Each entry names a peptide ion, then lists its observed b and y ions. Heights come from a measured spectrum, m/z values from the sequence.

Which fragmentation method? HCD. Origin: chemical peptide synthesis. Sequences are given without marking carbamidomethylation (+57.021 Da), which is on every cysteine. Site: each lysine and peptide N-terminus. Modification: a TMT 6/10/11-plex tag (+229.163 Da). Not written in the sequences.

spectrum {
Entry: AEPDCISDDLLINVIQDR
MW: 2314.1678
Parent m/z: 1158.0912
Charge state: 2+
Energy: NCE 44
Product m/z	Relative	ion
175.119	79.98	y1
290.146	9.00	y2
301.207	100.00	b1
418.204	11.00	y3
430.250	87.99	b2
527.303	4.00	b3
531.289	12.00	y4
630.357	12.00	y5
642.330	58.01	b4
657.357	4.00	y11++
744.400	13.00	y6
802.360	37.99	b5
857.484	11.00	y7
915.444	18.99	b6
970.568	10.00	y8
1002.476	4.00	b7
1083.652	46.00	y9
1117.503	9.00	b8
1198.679	25.00	y10
1232.530	49.00	b9
1313.706	4.00	y11
1345.614	12.00	b10
1400.738	8.00	y12
1458.698	4.00	b11
1513.822	2.00	y13
1673.853	6.00	y14
1885.932	2.00	y16
}

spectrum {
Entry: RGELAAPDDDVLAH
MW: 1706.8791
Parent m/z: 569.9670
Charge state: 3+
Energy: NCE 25
Product m/z	Relative	ion
156.077	100.00	y1
227.114	35.01	y2
286.671	4.00	b3++
340.198	7.00	y3
343.213	2.00	b4++
378.732	7.00	b5++
414.250	20.00	b6++
439.266	6.00	y4
441.204	15.00	y8++
462.777	2.00	b7++
476.722	3.00	y9++
520.290	14.00	b8++
554.293	3.00	y5
577.804	15.00	b9++
635.317	58.98	b10++
669.320	2.00	y6
684.852	50.00	b11++
741.393	45.00	b12++
756.457	2.00	b5
776.912	54.00	b13++
784.347	1.00	y7
827.494	5.00	b6
881.400	5.00	y8
1269.627	1.00	b10
1368.696	1.00	b11
}

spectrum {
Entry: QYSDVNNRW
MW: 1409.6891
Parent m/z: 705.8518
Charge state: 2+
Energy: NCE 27
Product m/z	Relative	ion
205.097	2.00	y1
358.229	22.00	b1
361.198	2.00	y2
475.241	2.00	y3
521.292	9.00	b2
589.284	4.00	y4
603.807	47.00	b8++
608.324	6.00	b3
688.353	89.01	y5
723.351	100.00	b4
803.379	4.00	y6
822.419	18.99	b5
890.411	12.00	y7
936.462	13.00	b6
1050.505	5.00	b7
1053.475	28.00	y8
}

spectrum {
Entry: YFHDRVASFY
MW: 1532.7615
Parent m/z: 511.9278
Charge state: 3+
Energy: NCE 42
Product m/z	Relative	ion
182.081	85.21	y1
329.150	6.17	y2
339.184	16.05	b3++
393.234	54.30	b1
396.698	22.22	b4++
474.748	100.00	b5++
524.282	19.75	b6++
540.302	58.01	b2
559.801	30.86	b7++
603.317	22.22	b8++
677.361	17.29	b3
792.388	59.28	b4
857.415	7.41	y7
948.489	7.41	b5
}

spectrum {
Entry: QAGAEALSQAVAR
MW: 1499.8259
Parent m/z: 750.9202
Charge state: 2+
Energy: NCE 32
Product m/z	Relative	ion
175.119	52.00	y1
246.156	10.00	y2
345.224	5.00	y3
358.229	100.00	b1
416.262	9.00	y4
429.266	41.99	b2
486.287	18.01	b3
544.320	6.00	y5
557.324	21.00	b4
631.352	15.00	y6
686.367	41.99	b5
744.436	12.00	y7
757.404	50.00	b6
815.473	38.99	y8
870.488	34.01	b7
944.516	18.01	y9
957.520	13.00	b8
1015.553	12.00	y10
1072.575	50.98	y11
1085.579	10.00	b9
1143.612	81.01	y12
1156.616	18.01	b10
1255.684	14.00	b11
1326.721	16.00	b12
}

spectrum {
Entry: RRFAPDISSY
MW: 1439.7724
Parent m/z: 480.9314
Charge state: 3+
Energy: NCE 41
Product m/z	Relative	ion
182.081	54.00	y1
269.113	14.00	y2
271.690	3.00	b2++
345.224	1.00	b3++
380.743	4.00	b4++
386.271	2.00	b1
429.269	14.00	b5++
486.782	100.00	b6++
543.325	4.00	b7++
586.841	2.00	b8++
857.531	1.00	b5
972.558	3.00	b6
}

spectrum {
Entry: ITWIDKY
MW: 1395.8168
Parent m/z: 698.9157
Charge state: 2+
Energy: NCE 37
Product m/z	Relative	ion
343.254	58.01	b1
444.302	41.99	b2
539.339	100.00	y2
608.379	16.00	b6++
630.381	31.01	b3
654.366	36.01	y3
743.465	24.00	b4
767.450	32.01	y4
858.492	64.99	b5
953.529	36.01	y5
1054.577	79.98	y6
}

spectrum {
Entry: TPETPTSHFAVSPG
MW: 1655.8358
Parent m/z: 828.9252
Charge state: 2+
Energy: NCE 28
Product m/z	Relative	ion
173.092	8.00	y2
260.124	8.00	y3
331.218	14.00	b1
540.780	34.01	b8++
557.313	4.00	b3
614.314	52.00	b9++
649.833	100.00	b10++
658.361	6.00	b4
699.367	77.98	b11++
742.883	52.98	b12++
791.409	2.00	b13++
856.461	3.00	b6
943.493	11.00	b7
1080.552	6.00	b8
1227.621	2.00	b9
1326.632	3.00	y13
}

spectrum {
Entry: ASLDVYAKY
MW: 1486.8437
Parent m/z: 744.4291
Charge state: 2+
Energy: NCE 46
Product m/z	Relative	ion
301.207	21.00	b1
388.239	24.00	b2
501.323	8.00	b3
539.339	8.00	y2
610.376	10.00	y3
616.350	100.00	b4
715.419	17.00	b5
773.440	6.00	y4
872.508	4.00	y5
878.482	8.00	b6
949.519	3.00	b7
}

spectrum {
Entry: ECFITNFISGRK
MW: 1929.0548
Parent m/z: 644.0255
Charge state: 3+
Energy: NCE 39
Product m/z	Relative	ion
295.203	10.45	y3++
338.719	11.94	y4++
359.213	68.65	b1
376.276	100.00	y1
395.261	7.46	y5++
468.795	13.43	y6++
519.243	68.65	b2
525.817	7.46	y7++
576.340	19.40	y8++
589.398	10.45	y3
632.882	19.40	y9++
666.312	94.04	b3
676.430	29.86	y4
706.417	17.91	y10++
779.396	56.74	b4
786.432	44.78	y11++
789.514	17.91	y5
880.444	52.25	b5
936.583	7.46	y6
994.487	47.75	b6
1050.626	14.93	y7
1141.555	14.93	b7
1151.673	20.90	y8
}

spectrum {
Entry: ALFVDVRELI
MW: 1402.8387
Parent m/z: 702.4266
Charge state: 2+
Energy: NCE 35
Product m/z	Relative	ion
132.102	1.00	y1
245.186	2.00	y2
301.207	17.00	b1
414.291	16.00	b2
515.816	7.00	b7++
530.330	3.00	y4
561.360	14.00	b3
580.337	7.00	b8++
629.398	100.00	y5
636.879	4.00	b9++
660.428	9.00	b4
744.425	3.00	y6
775.455	77.00	b5
843.493	2.00	y7
874.524	4.00	b6
990.562	5.00	y8
1103.646	5.00	y9
}

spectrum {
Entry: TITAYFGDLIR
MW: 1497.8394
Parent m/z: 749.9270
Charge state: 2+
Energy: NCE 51
Product m/z	Relative	ion
175.119	100.00	y1
288.203	14.00	y2
331.218	74.02	b1
401.287	37.99	y3
444.302	35.01	b2
516.314	1.00	y4
545.350	52.00	b3
573.336	3.00	y5
616.387	46.00	b4
720.404	2.00	y6
779.450	15.00	b5
883.467	1.00	y7
983.540	1.00	b7
1098.567	3.00	b8
}

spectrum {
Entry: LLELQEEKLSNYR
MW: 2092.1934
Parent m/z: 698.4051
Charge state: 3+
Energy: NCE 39
Product m/z	Relative	ion
175.119	77.98	y1
338.182	18.01	y2
343.254	100.00	b1
452.225	8.00	y3
456.338	45.00	b2
505.303	20.00	y6++
539.257	18.99	y4
569.825	18.01	y7++
585.381	85.01	b3
634.346	6.00	y8++
652.341	14.00	y5
721.437	18.99	b8++
754.917	14.00	y10++
777.979	6.00	b9++
819.438	8.00	y11++
821.495	4.00	b10++
826.524	11.00	b5
875.980	12.00	y12++
878.516	7.00	b11++
955.566	7.00	b6
960.048	15.00	b12++
1009.599	4.00	y6
1084.609	6.00	b7
1138.642	3.00	y7
1267.684	4.00	y8
1395.743	2.00	y9
}